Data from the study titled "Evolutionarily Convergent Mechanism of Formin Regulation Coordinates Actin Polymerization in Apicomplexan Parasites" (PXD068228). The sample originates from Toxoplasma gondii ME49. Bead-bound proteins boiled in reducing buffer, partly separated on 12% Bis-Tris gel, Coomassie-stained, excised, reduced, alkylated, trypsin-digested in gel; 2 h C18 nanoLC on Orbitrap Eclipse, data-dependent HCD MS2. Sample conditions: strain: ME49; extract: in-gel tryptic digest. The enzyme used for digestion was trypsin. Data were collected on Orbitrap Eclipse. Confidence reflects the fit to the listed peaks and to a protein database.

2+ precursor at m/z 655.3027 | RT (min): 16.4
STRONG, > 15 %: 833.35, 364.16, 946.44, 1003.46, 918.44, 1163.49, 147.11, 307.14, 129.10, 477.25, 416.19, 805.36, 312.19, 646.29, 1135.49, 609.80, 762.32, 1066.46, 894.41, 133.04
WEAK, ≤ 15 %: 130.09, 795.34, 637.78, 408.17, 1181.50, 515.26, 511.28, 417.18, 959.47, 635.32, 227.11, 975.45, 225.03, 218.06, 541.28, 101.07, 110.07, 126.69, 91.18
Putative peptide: SRGDVC[Carbamidomethyl]SAIGC[Carbamidomethyl]K (very high)
Monoisotopic mass: 1308.5915 Da | Precursor mass error: -0.5 ppm | Bonds covered: 9 of 11 | From protein: Transmembrane protein (TGME49_225330, S8G5S4) | Species: Toxoplasma gondii | Neutral mass: 1308.591 Da | Order not fixed by the main ion series: S1-R2, G3-D4
Peak labels:
mz,ion
129.10,y1-H2O
130.09,y1-NH3
133.04,immonium C(cam)
147.11,y1
218.06,internal-GC[Carbamidomethyl]
227.11,b2-NH3
307.14,y2
364.16,y3
408.17,b8-H2O 2+
416.19,b4
417.18,b8 2+
477.25,y4
515.26,b5
635.32,y6
646.29,p-H2O 2+
762.32,b7
795.34,y7
805.36,a8
833.35,b8
894.41,y8
918.44,a9
946.44,b9
1003.46,b10
1066.46,y10
1135.49,a11
1163.49,b11